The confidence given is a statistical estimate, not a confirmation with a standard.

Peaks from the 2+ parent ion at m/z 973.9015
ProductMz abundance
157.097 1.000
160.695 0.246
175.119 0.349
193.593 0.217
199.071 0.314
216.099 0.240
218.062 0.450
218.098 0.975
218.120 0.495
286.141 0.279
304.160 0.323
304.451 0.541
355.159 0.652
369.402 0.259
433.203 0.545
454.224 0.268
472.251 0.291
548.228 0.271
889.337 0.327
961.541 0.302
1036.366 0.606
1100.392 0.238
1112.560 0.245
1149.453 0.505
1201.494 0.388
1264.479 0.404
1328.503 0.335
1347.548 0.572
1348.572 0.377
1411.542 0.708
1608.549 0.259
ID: GVESVFDIM[Oxidation]EM[Oxidation]EDEER
Probability correct: 0.99
Chemical formula: C79H123N19O34S2
Theoretical neutral mass: 1945.7921 Da
Error: -1.9 ppm
Bonds covered: 8 of 15
Source protein: U5 small nuclear ribonucleoprotein 200 kDa helicase (SNRNP200, O75643)
Position in protein: 1978-1993
Organism: Homo sapiens
Neutral mass: 1945.788 Da
Residues the ladder does not order: G1-V2, S4-F6, D7-I8, M9-E12
Annotated peaks: b2 = 157.097; y1 = 175.119; b3 = 286.141; y2 = 304.160; b4-18 = 355.159; y3 = 433.203; b5-18 = 454.224; y4 = 548.228; y8 = 1100.392; y10 = 1328.503

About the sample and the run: Organism(s): Homo sapiens. For digestion, trypsin was used. Instrument = Q Exactive HF. Processing: isotope clusters collapsed and converted to charge 1; other peaks left as measured.